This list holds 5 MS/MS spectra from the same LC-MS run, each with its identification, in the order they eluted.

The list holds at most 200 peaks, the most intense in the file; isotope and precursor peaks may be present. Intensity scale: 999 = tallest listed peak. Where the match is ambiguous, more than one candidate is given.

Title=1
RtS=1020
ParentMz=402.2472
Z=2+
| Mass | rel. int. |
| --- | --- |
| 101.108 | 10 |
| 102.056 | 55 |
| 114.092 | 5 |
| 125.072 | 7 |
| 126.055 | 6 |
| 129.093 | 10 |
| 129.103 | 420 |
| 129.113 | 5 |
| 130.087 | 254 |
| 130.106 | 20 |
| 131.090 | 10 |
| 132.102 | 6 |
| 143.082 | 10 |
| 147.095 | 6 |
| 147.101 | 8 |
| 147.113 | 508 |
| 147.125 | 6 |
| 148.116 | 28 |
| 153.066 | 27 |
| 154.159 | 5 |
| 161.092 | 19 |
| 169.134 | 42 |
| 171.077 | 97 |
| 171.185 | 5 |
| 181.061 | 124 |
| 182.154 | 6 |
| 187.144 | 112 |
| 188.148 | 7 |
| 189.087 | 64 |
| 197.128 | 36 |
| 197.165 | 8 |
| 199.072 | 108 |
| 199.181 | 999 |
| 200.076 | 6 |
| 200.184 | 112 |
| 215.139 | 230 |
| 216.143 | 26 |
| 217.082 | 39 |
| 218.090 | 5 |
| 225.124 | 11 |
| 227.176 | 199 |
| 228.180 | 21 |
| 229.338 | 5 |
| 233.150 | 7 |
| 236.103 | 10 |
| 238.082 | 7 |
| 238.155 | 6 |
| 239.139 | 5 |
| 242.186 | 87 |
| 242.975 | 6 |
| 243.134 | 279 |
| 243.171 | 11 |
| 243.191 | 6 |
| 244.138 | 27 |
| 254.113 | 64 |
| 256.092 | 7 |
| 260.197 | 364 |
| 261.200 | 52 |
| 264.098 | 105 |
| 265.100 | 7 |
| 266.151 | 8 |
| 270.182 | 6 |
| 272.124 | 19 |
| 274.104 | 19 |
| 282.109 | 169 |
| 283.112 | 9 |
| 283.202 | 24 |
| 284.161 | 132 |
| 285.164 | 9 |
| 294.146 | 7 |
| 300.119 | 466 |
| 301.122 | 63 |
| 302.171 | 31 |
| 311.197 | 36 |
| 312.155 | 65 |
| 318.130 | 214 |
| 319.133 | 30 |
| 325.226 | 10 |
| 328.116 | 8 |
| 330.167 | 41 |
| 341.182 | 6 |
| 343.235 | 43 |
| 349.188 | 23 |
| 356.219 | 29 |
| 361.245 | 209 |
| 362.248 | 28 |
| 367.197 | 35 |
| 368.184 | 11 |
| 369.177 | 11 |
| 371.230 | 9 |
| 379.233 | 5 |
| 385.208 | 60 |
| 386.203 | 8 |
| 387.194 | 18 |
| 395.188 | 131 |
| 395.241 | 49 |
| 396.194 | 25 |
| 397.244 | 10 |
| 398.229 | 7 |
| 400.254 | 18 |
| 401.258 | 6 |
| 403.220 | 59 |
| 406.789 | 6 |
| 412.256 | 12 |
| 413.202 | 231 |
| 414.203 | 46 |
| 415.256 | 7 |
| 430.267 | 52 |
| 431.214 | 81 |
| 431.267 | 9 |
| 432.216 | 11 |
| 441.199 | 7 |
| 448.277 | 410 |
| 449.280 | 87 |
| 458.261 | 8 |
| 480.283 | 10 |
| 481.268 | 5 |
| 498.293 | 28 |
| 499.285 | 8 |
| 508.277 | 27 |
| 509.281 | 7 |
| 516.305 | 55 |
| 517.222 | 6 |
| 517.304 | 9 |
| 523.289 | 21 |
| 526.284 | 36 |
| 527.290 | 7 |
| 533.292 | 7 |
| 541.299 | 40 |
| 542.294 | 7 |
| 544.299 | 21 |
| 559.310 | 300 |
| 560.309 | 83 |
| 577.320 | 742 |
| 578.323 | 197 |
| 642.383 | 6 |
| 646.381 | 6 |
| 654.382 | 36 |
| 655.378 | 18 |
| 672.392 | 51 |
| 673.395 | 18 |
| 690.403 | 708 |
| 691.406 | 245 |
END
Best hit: ILESTLK
ID confidence: 99%
Alternative assignments: none
Peak annotations: y1 147.11, y2 260.20, y3 361.25, y4 448.28, y5 577.32, y6 690.40, b2 227.18, b3 356.22, b5 544.30, y1-18 129.10, y1-17 130.09, y2-18 242.19, y2-17 243.17, y3-18 343.24, y4-18 430.27, y5-18 559.31, y6-18 672.39, b5-18 526.28, a2 199.18, a5 516.31, internal ST-28 161.09, internal ST-18 171.08, internal TL-28 187.14, internal ST 189.09, internal TL-18 197.13, internal ES-18 199.07, internal TL 215.14, internal ES 217.08, internal LE-18 225.12, internal LE 243.13, internal STL-18 284.16, internal EST-18 300.12, internal STL 302.17, internal LES-18 312.16, internal EST 318.13, internal LES 330.17, internal LEST 431.21, K immonium 101.11, E immonium 102.06, y1-18 13C 130.11, y1-17 13C 131.09, y1 13C 148.12, internal TL-28 13C 188.15, internal ES-18 13C 200.08, a2 13C 200.18, internal TL 13C 216.14, b2 13C 228.18, internal LE 13C 244.14, y2 13C 261.20, internal STL-18 13C 285.16, internal EST-18 13C 301.12, internal EST 13C 319.13, y3 13C 362.25, y4-18 13C 431.27, internal LEST 13C 432.22, y4 13C 449.28, a5 13C 517.30, b5-18 13C 527.29, y5-18 13C 560.31, y5 13C 578.32, y6-18 13C 673.40, y6 13C 691.41

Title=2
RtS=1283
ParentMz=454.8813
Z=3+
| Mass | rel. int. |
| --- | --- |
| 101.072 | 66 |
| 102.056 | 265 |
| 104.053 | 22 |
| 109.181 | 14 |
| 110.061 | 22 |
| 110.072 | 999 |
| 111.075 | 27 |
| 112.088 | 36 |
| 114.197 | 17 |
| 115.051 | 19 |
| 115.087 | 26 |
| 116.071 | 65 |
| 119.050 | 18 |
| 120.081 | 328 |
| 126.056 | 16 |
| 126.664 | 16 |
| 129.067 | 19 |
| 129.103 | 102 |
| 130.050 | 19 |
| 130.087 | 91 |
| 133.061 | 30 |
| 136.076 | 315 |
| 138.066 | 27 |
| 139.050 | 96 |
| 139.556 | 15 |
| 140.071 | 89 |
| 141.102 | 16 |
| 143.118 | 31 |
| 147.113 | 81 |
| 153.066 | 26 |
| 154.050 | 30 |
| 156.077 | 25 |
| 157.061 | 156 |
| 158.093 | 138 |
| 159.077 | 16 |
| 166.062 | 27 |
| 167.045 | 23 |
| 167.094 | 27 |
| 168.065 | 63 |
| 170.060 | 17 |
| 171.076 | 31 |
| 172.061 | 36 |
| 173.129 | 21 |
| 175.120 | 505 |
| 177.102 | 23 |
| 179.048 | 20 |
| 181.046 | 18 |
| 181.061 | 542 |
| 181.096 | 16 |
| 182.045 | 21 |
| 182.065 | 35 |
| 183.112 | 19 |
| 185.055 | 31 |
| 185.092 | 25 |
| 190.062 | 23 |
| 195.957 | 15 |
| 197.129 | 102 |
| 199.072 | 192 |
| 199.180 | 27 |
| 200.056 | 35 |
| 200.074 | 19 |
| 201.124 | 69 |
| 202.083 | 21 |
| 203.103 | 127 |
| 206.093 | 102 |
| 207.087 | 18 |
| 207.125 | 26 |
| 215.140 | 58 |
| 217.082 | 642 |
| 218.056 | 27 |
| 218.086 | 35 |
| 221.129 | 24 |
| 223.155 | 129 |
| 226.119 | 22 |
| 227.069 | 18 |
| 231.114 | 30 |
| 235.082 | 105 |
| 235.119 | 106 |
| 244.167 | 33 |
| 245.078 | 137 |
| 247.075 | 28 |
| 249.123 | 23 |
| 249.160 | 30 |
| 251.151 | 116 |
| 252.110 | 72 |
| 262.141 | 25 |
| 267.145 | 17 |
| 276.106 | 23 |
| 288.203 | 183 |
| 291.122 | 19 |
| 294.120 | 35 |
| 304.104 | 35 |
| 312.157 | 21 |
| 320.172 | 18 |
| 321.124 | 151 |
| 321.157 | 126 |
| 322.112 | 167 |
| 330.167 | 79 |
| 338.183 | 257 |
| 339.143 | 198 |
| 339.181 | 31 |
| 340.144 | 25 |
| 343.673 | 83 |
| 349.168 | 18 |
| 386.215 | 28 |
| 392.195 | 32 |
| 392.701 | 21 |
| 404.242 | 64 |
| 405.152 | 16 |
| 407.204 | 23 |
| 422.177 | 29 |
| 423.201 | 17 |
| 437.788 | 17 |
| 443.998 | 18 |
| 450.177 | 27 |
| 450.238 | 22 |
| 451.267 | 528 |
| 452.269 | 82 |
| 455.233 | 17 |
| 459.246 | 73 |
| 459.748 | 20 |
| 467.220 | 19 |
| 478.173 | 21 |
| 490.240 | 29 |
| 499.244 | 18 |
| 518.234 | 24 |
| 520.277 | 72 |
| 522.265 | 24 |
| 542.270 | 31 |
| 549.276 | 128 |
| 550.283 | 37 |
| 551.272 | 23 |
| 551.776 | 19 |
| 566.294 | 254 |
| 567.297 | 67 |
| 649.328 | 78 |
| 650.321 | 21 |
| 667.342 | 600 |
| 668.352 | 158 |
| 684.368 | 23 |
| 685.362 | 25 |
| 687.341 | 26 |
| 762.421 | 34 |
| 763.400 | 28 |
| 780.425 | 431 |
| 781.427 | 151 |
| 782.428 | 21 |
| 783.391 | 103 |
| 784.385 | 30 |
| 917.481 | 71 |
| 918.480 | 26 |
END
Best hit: DESNHLTDLYR
ID confidence: 99%
Alternative assignments: none
Peak annotations: y1 175.12, y2 338.18, y3 451.27, y4 566.29, y5 667.34, y6 780.43, y7 917.48, y7^2 459.25, b2 245.08, y1-17 158.09, y2-18 320.17, y2-17 321.16, y5-18 649.33, y5-17 650.32, y6-18 762.42, y6-17 763.40, y7-18^2 450.24, y9-17^2 551.27, b2-18 227.07, a2 217.08, internal LT-18 197.13, internal SN 202.08, internal LT 215.14, internal HL-28 223.16, internal HL 251.15, internal NH 252.11, internal LTD-18 312.16, internal LTD 330.17, internal SNH 339.14, E immonium 102.06, H immonium 110.07, R-17 immonium 112.09, Y immonium 136.08, H immonium 13C 111.08, a2 13C 218.09, internal SNH 13C 340.14, y3 13C 452.27, y7^2 13C 459.75, y9-17^2 13C 551.78, y4 13C 567.30, y6 13C 781.43, y6 13C2 782.43, y7 13C 918.48

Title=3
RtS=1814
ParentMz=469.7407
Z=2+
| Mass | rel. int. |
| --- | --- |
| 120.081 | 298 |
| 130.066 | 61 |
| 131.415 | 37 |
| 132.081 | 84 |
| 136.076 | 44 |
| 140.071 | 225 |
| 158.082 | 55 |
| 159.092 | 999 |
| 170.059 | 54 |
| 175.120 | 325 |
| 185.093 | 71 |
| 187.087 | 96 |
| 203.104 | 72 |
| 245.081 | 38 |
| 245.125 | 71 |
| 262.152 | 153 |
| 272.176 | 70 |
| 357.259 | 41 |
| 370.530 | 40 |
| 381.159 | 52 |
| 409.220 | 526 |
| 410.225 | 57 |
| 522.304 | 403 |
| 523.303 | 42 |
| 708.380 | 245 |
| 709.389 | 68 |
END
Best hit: ETWLFSR
ID confidence: 99%
Alternative assignments: none
Peak annotations: y1 175.12, y2 262.15, y3 409.22, y4 522.30, y5 708.38, y2-17 245.13, a2 203.10, F immonium 120.08, W immonium 159.09, y3 13C 410.23, y4 13C 523.30, y5 13C 709.39

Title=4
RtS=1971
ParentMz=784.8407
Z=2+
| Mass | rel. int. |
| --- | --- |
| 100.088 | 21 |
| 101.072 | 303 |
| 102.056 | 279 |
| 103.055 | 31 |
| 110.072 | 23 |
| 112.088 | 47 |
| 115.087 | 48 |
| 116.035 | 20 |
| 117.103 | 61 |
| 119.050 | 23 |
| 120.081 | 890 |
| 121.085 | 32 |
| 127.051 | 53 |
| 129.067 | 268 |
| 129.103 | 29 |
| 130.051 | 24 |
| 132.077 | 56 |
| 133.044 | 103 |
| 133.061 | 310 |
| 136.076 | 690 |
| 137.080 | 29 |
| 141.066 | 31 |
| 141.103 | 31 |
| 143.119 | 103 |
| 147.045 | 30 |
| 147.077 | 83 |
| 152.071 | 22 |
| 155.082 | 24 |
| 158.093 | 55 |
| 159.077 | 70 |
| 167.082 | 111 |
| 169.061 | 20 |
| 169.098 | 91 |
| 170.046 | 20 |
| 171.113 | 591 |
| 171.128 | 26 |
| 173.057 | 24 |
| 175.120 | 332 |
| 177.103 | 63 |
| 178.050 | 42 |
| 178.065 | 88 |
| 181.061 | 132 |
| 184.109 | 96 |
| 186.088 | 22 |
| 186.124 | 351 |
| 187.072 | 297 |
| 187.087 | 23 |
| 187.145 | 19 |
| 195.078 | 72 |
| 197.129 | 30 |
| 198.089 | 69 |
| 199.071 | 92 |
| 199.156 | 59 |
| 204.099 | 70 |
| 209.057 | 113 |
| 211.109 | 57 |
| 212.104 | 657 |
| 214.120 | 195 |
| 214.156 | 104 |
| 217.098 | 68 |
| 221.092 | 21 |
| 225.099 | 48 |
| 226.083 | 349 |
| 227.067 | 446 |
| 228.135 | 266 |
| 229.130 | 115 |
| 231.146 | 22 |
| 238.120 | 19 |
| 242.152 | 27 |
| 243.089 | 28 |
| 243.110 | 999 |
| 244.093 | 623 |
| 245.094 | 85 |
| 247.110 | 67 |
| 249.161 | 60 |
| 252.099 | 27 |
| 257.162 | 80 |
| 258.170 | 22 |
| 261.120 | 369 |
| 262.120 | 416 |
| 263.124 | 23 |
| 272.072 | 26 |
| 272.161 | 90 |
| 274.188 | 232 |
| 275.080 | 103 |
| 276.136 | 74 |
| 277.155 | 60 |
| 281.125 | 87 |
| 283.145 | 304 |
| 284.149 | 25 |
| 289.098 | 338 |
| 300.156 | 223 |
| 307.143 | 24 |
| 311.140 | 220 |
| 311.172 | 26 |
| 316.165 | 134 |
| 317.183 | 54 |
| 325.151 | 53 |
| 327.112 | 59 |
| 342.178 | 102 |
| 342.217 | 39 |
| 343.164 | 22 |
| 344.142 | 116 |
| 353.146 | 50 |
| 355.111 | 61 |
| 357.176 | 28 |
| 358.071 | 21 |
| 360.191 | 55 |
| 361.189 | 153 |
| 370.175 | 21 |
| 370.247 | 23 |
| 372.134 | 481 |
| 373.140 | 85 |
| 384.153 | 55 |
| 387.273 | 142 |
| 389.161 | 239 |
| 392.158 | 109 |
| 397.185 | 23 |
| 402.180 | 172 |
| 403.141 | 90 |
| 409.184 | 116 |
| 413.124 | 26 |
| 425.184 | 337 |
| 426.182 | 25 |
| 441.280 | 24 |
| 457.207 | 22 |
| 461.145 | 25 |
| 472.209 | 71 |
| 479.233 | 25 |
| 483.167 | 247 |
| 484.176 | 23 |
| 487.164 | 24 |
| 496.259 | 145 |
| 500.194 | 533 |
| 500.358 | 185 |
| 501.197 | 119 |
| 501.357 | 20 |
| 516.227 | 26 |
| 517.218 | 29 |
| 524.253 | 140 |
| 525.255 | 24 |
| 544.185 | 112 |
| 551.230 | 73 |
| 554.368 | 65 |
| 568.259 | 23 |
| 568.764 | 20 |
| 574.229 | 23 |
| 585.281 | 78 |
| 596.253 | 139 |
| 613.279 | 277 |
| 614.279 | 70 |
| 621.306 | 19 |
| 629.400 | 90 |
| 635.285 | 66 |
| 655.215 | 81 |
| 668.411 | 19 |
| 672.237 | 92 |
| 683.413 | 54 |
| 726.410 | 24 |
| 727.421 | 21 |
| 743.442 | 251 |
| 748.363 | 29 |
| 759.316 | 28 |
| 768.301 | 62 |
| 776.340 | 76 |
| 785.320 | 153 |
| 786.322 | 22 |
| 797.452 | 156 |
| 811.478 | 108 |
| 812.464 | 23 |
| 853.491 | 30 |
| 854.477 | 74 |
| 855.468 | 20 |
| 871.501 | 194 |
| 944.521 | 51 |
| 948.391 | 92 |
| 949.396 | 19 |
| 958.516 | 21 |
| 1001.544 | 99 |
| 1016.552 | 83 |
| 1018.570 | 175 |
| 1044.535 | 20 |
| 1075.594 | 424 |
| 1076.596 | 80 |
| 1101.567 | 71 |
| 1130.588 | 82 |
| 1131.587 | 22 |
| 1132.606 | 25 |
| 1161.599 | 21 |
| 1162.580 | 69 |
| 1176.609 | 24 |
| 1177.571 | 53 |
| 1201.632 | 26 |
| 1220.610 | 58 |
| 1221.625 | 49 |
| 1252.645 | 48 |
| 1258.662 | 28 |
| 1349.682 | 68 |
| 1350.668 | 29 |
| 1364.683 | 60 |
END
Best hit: GDPNC(+57.02)QIYFNVQN
ID confidence: 90%
Alternative assignments: none
Peak annotations: y1 133.06, y2 261.12, y3 360.19, y5 621.31, b2 173.06, b4 384.15, b5 544.19, b6 672.24, b8 948.39, y1-17 116.04, y2-18 243.11, y2-17 244.09, y3-18 342.18, y3-17 343.16, y4-17 457.21, b3-18 252.10, b6-17 655.22, b7-17 768.30, precursor-17^2 776.34, Q immonium 101.07, F immonium 120.08, C(cam) immonium 133.04, Y immonium 136.08, F immonium 13C 121.09, Y immonium 13C 137.08, y2-17 13C 245.09, b8 13C 949.40

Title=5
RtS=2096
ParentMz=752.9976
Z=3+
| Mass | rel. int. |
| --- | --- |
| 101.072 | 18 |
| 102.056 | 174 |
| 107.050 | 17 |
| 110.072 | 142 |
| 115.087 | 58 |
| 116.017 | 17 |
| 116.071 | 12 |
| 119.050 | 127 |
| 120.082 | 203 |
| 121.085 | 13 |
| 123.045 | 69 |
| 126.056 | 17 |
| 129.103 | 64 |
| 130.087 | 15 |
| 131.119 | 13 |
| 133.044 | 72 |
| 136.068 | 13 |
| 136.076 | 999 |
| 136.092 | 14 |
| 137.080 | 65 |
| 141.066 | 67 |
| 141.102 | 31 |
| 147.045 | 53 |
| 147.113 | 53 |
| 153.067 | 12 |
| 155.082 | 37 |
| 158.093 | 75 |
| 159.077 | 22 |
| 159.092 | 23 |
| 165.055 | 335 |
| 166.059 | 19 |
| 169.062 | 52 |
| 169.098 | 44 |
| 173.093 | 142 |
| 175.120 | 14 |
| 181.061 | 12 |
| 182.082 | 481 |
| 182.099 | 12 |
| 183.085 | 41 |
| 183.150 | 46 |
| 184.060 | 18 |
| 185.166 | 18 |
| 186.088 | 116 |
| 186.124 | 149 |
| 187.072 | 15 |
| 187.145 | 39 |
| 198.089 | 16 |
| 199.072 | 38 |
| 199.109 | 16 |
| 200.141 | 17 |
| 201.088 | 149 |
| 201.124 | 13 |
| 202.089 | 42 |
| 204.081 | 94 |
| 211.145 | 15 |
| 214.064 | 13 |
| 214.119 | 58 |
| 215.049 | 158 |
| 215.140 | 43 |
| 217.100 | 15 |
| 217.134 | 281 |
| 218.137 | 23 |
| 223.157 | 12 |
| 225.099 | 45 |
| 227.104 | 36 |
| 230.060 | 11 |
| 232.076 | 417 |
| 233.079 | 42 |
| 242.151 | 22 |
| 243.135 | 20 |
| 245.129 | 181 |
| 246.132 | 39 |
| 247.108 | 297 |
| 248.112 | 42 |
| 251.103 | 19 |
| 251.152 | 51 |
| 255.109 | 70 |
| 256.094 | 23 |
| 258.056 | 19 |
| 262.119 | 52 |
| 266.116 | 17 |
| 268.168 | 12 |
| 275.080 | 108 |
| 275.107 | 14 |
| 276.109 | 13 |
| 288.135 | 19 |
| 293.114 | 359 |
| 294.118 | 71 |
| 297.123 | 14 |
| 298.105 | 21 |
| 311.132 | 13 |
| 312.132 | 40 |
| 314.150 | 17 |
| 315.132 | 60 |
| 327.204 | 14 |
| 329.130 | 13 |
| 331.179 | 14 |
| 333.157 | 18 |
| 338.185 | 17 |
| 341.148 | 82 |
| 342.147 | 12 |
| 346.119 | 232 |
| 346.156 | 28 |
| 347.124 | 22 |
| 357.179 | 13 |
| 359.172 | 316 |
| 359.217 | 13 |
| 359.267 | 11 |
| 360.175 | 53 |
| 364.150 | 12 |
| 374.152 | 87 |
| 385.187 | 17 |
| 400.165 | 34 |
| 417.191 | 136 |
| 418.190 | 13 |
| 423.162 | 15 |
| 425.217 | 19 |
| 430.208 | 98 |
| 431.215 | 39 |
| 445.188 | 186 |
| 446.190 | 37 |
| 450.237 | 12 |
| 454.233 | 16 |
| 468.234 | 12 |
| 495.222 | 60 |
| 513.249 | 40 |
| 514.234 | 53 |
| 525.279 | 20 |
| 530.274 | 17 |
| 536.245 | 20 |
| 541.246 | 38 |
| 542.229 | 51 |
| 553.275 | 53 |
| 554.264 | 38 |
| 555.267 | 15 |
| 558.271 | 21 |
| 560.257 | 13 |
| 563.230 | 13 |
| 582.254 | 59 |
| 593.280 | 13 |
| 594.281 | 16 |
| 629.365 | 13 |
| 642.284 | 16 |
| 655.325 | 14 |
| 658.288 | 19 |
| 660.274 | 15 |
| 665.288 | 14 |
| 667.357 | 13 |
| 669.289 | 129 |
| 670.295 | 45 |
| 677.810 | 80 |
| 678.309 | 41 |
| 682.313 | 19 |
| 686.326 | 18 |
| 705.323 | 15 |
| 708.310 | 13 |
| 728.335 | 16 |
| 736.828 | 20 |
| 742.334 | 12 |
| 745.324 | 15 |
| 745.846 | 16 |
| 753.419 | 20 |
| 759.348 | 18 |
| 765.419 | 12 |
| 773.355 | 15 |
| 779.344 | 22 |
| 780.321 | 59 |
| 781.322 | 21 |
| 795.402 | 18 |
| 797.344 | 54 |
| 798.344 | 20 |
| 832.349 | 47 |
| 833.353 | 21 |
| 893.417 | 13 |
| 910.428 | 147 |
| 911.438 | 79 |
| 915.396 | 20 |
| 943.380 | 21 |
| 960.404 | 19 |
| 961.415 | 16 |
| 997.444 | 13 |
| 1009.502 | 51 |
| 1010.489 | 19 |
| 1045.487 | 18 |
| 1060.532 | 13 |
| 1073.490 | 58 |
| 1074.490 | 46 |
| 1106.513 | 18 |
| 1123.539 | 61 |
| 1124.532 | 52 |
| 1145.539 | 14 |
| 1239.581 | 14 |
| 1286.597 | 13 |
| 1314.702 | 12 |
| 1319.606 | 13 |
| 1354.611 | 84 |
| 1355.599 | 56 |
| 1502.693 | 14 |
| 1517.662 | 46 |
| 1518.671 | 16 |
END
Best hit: AC(+57.02)NVLQSSHLEDYPFNAEY
ID confidence: 90%
Alternative assignments: none
Peak annotations: y1 182.08, b2 232.08, b3 346.12, b4 445.19, b5 558.27, b6 686.33, b7 773.36, b11 1239.58, b12 1354.61, b12^2 677.81, b13 1517.66, b13^2 759.35, y2-18 293.11, y3-18 364.15, b2-18 214.06, b5-17 541.25, b12-17^2 669.29, a2 204.08, a4 417.19, a5 530.27, internal SSH-18 294.12, internal NAE-18 297.12, internal SSH 312.13, internal NAE 315.13, internal NVL 327.20, internal FNA 333.16, internal SHL 338.19, internal PFN 359.17, internal C(+57.02)NV 374.15, internal SSHL 425.22, internal PFNA 430.21, internal HLED 495.22, Q immonium 101.07, E immonium 102.06, H immonium 110.07, F immonium 120.08, C(cam) immonium 133.04, Y immonium 136.08, F immonium 13C 121.09, Y immonium 13C 137.08, y1 13C 183.09, b2 13C 233.08, b3 13C 347.12, internal PFN 13C 360.18, a4 13C 418.19, internal PFNA 13C 431.22, b4 13C 446.19, b12^2 13C 678.31, b13 13C 1518.67

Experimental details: Origin (species): Homo sapiens. Protease used: trypsin. Which instrument and fragmentation? Q Exactive and HCD.